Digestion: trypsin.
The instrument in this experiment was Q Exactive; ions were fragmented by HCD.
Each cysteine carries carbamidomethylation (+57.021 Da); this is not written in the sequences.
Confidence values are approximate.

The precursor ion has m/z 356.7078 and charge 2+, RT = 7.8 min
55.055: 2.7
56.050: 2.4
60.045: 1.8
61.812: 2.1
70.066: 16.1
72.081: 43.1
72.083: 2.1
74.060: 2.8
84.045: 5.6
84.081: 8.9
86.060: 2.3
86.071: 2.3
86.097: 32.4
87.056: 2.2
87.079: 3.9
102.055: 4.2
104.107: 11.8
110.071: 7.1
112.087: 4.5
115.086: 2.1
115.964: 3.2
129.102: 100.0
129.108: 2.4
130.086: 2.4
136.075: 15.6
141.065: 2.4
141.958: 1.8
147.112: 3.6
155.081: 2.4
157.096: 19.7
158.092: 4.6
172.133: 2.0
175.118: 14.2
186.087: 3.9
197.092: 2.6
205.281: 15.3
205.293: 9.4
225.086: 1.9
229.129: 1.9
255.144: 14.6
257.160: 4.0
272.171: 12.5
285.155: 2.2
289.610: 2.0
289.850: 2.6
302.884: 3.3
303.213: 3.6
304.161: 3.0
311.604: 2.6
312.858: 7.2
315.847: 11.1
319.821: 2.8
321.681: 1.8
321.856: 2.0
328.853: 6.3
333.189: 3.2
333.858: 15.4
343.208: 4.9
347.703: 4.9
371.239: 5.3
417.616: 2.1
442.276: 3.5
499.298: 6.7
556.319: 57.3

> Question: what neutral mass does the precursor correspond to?
711.401 Da; that is (m/z − 1.00728) times 2.

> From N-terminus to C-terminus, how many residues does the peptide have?
It contains 8 residues.

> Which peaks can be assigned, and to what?
mz,ion
129.102,a2
556.319,y6
72.081,immonium V
157.096,b2
70.066,immonium P
255.144,y2-NH3
175.118,y1
272.171,y2
499.298,y5
371.239,y3
347.703,precursor-H2O²⁺
158.092,y1-NH3
112.087,immonium R-NH3
186.087,int(GGA)
442.276,y4
285.155,int(VGGA)

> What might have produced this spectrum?
GVGGAVPR (confident)

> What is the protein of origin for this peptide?
Solute carrier family 25 member 34 (Slc25a34, A2ADF7), residues 183 to 190.

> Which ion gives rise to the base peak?
The annotation at m/z 129.102 is a2, which stands for the first 2 residues (GV), charge 1+, minus CO.